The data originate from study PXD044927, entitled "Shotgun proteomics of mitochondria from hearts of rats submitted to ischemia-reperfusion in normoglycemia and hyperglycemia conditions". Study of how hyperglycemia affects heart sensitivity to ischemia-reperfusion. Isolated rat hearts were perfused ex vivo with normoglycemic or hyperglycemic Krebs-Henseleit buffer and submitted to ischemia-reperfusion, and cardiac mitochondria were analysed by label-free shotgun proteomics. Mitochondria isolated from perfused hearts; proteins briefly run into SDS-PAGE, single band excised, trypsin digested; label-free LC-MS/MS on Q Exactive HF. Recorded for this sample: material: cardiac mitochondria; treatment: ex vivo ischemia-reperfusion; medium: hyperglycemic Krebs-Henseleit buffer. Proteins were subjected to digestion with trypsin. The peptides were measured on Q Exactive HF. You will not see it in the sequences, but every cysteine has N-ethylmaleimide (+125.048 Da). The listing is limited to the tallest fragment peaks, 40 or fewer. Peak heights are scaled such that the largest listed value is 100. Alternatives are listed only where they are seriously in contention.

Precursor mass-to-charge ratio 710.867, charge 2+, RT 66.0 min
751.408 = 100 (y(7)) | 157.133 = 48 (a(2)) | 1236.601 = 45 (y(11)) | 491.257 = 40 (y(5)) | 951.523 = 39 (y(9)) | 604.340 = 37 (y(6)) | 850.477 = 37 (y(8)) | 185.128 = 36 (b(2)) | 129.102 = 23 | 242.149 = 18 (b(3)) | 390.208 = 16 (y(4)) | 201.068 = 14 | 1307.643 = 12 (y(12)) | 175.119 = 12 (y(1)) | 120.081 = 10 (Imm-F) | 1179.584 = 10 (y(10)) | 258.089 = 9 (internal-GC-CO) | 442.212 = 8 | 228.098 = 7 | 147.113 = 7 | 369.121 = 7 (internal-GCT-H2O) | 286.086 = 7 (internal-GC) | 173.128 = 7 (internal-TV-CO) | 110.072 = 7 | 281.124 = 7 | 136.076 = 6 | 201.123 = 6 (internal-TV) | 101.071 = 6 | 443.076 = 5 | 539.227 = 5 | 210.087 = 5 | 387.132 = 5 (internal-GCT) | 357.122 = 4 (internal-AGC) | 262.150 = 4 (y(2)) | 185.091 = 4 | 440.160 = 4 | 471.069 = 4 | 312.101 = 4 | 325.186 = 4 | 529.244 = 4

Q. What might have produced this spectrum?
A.
- LAGCTVFITGASR, probability 99%